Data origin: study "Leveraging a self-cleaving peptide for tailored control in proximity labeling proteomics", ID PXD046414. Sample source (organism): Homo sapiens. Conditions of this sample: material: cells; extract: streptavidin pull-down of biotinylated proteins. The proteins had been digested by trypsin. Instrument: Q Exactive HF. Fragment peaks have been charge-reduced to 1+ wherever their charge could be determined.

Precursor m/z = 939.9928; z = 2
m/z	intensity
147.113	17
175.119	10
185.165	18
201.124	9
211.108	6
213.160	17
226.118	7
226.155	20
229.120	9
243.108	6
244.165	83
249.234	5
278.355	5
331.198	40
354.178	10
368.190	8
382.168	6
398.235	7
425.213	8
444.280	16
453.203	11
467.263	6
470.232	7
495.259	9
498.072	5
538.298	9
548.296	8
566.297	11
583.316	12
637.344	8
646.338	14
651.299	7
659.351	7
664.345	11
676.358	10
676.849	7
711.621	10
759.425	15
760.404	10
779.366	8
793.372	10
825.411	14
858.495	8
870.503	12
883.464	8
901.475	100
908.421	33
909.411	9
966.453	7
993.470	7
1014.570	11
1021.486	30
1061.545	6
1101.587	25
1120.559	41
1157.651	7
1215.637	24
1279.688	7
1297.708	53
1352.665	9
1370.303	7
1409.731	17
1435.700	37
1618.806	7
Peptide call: IVEQGHEDLVLSDISPK (0.99)
Formula: C82H135N21O29
Monoisotopic mass: 1877.9735 Da
Matched intensity: 53%
Bond coverage: 14 of 16
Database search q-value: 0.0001
Protein match: Histone-lysine N-methyltransferase 2C (KMT2C, Q8NEZ4)
Protein positions: 4615-4631
Organism: Homo sapiens
Order not fixed by the main ion series: E3-Q4, S12-D13
Annotated peaks: 147.113 y1 +K | 244.165 y2 +P | 331.198 y3 +S | 444.280 y4 +I | 646.338 y6 +SD | 759.425 y7 +L | 858.495 y8 +V | 1215.637 y11 +EDL | 676.849 y12²⁺ +H | 1409.731 y13 +G | 883.464 y16²⁺ +VEQ | 213.160 b2 +IV | 664.345 b6 | 793.372 b7 +E | 908.421 b8 +D | 1021.486 b9 +L | 1120.559 b10 +V | 1435.700 b13 +LSD | 226.155 y2-H2O | 760.404 y14-H2O²⁺ | 825.411 y15-NH3²⁺ | 1618.806 b15-NH3 | 185.165 a2 | 201.124 int. LS | 211.108 int. VE-H2O | 229.120 int. VE